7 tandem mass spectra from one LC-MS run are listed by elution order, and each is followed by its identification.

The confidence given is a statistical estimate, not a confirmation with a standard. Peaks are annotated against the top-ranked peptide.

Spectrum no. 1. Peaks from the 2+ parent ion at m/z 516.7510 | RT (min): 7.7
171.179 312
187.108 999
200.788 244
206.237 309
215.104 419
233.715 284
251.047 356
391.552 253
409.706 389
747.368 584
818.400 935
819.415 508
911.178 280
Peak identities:
- y6, 747.368
- y7, 818.400
- y7++, 409.706
- b2, 215.104
- a2, 187.108
Leading candidate: DVADDVKDR, 90%
Modified residues: none
Formula: C41H69N13O18
Monoisotopic mass: 1031.4884 Da
Intensity explained: 57%
Backbone bonds with an ion: 2 of 8
Species: Eubacterium maltosivorans

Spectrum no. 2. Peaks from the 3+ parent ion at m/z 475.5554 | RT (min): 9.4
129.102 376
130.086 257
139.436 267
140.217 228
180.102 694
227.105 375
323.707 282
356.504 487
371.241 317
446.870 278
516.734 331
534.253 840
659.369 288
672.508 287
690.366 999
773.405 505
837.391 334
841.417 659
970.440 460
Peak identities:
- y7, 841.417
- y8, 970.440
- y9++, 534.253
- y9+++, 356.504
- y1-H2O, 129.102
- y1-NH3, 130.086
Leading candidate: EEVPEAEVEHEK, 90%
Modified residues: none
Formula: C60H93N15O25
Monoisotopic mass: 1423.6467 Da
Intensity explained: 37%
Backbone bonds with an ion: 3 of 11
Species: Eubacterium maltosivorans

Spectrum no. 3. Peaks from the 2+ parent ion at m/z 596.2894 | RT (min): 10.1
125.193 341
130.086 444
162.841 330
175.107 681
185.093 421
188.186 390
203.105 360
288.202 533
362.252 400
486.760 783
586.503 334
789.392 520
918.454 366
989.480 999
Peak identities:
- y7, 789.392
- y8, 918.454
- y9, 989.480
- b2, 203.105
- y1-NH3, 130.086
- b2-H2O, 185.093
- a2, 175.107
Leading candidate: TTAELEAAEEK, 90%
Modified residues: none
Formula: C49H82N12O22
Monoisotopic mass: 1190.5667 Da
Intensity explained: 55%
Backbone bonds with an ion: 3 of 10
Species: Eubacterium maltosivorans

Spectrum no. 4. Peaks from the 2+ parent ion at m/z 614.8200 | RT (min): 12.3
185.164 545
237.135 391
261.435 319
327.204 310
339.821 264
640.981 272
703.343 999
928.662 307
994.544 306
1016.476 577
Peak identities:
- y7, 703.343
- y10, 1016.476
- b3, 327.204
- a2, 185.164
Leading candidate: VLNAQPMGGDVK, 90%
Modified residues: none
Formula: C52H89N15O17S
Monoisotopic mass: 1227.6282 Da
Intensity explained: 57%
Backbone bonds with an ion: 3 of 11
Species: Eubacterium maltosivorans

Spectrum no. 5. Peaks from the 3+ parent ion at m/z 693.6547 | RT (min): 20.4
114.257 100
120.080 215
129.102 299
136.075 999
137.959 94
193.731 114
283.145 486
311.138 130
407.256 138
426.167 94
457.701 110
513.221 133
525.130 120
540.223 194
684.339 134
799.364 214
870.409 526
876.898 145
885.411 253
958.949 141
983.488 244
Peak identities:
- y5, 684.339
- y6, 799.364
- y7, 870.409
- y8, 983.488
- b2, 311.138
- b3, 426.167
- b8++, 513.221
- y1-H2O, 129.102
- b9-NH3++, 540.223
- a2, 283.145
- Imm-F, 120.080
- Imm-Y, 136.075
Leading candidate: YFDNKNDQALADYDKMK, 90%
Modified residues: none
Formula: C91H135N23O31S
Monoisotopic mass: 2077.9415 Da
Intensity explained: 75%
Backbone bonds with an ion: 7 of 16
Species: Eubacterium maltosivorans

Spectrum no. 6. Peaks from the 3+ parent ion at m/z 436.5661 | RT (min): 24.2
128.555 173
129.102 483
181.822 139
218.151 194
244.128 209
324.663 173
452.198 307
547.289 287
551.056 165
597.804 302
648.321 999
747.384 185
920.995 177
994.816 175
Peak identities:
- y2, 218.151
- y4, 452.198
- y6, 648.321
- y6++, 324.663
- y7, 747.384
- y11++, 597.804
- y1-H2O, 129.102
- internal DK, 244.128
Leading candidate: LGFDKVPVCMAK, 90%
Modified residues: none
Formula: C59H98N14O15S2
Monoisotopic mass: 1306.6778 Da
Intensity explained: 72%
Backbone bonds with an ion: 5 of 11
Species: Eubacterium maltosivorans

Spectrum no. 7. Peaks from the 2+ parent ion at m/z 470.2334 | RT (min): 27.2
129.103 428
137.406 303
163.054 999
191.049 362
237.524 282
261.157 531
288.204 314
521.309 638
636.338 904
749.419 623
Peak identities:
- y2, 261.157
- y4, 521.309
- y5, 636.338
- y6, 749.419
- b2, 191.049
- y1-H2O, 129.103
- a2, 163.054
Leading candidate: SCLDFLNK, 99%
Modified residues: none
Formula: C41H66N10O13S
Monoisotopic mass: 938.4532 Da
Intensity explained: 83%
Backbone bonds with an ion: 4 of 7
Species: Eubacterium maltosivorans

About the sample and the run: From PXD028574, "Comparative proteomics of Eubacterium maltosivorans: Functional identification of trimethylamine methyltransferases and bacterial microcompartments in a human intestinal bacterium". Organism(s): Eubacterium maltosivorans. The sample: material: cells; medium: basal medium with 2.5 g/L peptone and 2.5 g/L yeast extract; treatment: carnitine; dose: 20 mM; time: late exponential phase. The protease here was trypsin. How were the spectra acquired? On Orbitrap Exploris 480, using HCD.